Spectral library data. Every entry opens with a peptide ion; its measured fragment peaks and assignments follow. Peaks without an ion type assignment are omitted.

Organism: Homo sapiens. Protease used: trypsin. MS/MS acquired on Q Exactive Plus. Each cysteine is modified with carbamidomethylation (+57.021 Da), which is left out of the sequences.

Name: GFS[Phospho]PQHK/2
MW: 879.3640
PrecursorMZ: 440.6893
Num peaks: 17
120.081 56 immonium F
129.102 25 y1-H2O
130.085 12 y1-NH3
147.113 21 y1
177.102 54 a2
205.097 13 b2
226.118 2 internal-PQ
267.143 19 y2-NH3
274.117 51 b3-H3PO4
284.171 36 y2
289.655 100 y5-H3PO4++
372.096 2 b3
395.204 8 y3-NH3
412.229 3 y3
491.273 7 y4-H2O
509.283 52 y4
578.304 23 y5-H3PO4
Match confidence: firm, 99%

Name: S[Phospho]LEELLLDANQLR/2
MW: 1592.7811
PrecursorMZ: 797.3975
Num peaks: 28
158.092 2 y1-NH3
175.118 17 y1
183.112 17 b2-H3PO4
199.180 2 internal-LL-CO
215.138 2 internal-LE-CO
227.175 4 internal-LL
241.080 5 internal-EE-H2O
243.131 7 internal-LE
253.094 5 a2
259.091 15 internal-EE
281.089 11 b2
288.203 8 y2
312.154 53 b3-H3PO4
354.166 3 internal-LEE-H2O
372.177 7 internal-LEE
410.131 19 b3
416.260 6 y3
441.196 64 b4-H3PO4
530.304 15 y4
539.172 10 b4
554.280 38 b5-H3PO4
601.339 72 y5
667.363 24 b6-H3PO4
716.366 79 y6
829.450 100 y7
942.533 93 y8
1055.616 42 y9
1184.657 45 y10
Match confidence: firm, 99%